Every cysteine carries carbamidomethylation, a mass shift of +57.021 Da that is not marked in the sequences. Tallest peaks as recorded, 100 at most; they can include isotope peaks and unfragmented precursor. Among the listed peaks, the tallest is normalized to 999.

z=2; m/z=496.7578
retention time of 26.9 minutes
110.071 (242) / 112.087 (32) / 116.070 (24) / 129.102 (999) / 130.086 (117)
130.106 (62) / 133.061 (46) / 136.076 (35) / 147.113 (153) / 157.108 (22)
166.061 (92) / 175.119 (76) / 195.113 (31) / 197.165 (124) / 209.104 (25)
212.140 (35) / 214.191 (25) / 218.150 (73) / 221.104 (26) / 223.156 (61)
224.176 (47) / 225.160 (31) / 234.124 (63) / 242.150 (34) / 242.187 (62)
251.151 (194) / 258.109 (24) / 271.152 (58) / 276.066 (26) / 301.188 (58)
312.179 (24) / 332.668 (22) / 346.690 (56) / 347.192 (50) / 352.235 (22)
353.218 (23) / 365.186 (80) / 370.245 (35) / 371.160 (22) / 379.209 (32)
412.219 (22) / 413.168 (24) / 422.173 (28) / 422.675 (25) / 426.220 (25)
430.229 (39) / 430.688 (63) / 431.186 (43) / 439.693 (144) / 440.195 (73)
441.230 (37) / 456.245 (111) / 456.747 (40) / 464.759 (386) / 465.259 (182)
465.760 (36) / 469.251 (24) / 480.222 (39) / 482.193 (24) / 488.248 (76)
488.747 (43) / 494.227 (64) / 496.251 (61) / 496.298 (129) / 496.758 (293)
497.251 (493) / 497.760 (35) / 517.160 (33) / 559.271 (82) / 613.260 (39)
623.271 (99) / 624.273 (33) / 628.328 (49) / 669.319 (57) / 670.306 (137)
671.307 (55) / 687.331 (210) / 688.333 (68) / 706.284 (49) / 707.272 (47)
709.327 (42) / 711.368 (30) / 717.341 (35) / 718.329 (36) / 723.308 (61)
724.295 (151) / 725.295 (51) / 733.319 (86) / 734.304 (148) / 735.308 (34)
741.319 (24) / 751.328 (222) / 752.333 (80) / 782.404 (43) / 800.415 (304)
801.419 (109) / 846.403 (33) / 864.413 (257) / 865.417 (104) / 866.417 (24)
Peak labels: y1 (147.11); y2 (218.15); y3 (365.19); y4 (494.23); y5 (623.27); y6 (751.33); y7 (864.41); b2 (242.19); b3 (370.25); b5 (628.33); b7 (846.40); y1-H2O (129.10); y1-NH3 (130.09); y3-CH4SO (301.19); y4-CH4SO (430.23); y5-CH4SO (559.27); y6-CH4SO (687.33); y6-H2O (733.32); y6-NH3 (734.30); y7-CH4SO (800.42); b2-H2O (224.18); b2-NH3 (225.16); b3-H2O (352.24); b3-NH3 (353.22); b6-CH4SO (711.37); b7-CH4SO (782.40); a2 (214.19); parent-CH4SO++ (464.76); parent-NH3++ (488.25); parent++ (496.76); y1-H2O M+1 (130.11); parent-CH4SO++ M+1 (465.26); parent-CH4SO++ M+2 (465.76); parent-NH3++ M+1 (488.75); y5 M+1 (624.27); y6-CH4SO M+1 (688.33); y6-NH3 M+1 (735.31); y6 M+1 (752.33); y7-CH4SO M+1 (801.42); y7 M+1 (865.42); y7 M+2 (866.42)
Sequence: KLQEEM(+15.99)AK 99%
Modified residues: oxidation on M6
Elemental formula: C41H73N11O15S
Mass error: +0.2 ppm
Bond coverage: 7 of 7
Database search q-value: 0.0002
Peptide ends: one end was not made by the enzyme

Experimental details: Enzyme used for proteolysis: trypsin. These are HCD spectra acquired on Orbitrap Exploris 480.